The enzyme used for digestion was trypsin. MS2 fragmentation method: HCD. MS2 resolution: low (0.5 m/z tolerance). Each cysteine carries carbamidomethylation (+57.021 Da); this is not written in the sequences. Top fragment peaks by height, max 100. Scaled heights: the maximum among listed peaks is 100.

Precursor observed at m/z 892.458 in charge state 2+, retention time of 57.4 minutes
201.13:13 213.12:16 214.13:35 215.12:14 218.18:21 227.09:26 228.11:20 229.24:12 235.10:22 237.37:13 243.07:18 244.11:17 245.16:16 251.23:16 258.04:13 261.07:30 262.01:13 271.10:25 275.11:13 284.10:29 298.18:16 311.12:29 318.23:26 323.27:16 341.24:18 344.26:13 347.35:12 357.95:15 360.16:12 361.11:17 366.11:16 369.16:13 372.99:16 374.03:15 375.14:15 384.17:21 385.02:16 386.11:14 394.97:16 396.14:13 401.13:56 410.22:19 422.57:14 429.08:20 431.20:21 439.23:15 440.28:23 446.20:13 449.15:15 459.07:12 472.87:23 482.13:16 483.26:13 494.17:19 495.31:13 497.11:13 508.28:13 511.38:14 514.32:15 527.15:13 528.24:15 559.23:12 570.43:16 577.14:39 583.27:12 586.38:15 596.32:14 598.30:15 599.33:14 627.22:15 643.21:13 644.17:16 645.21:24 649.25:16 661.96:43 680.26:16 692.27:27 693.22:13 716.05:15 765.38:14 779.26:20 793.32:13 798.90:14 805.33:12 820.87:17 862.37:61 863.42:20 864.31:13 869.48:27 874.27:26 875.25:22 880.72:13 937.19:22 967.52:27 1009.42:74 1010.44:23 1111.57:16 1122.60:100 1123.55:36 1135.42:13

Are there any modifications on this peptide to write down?
Yes: oxidation on M4.

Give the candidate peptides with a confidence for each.
#1 STLM(+15.99)NVLFGLYQPER (confidence 99%)

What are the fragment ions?
b3-18 284.10; y3-17 384.17; y3 401.13; b4-18 431.20; b4 449.15; b6-18 644.17; b6-17 645.21; y5 692.27; y5 13C 693.22; y6 805.33; y7 862.37; y7 13C 863.42; y8 1009.42; y8 13C 1010.44; y9 1122.60; y9 13C 1123.55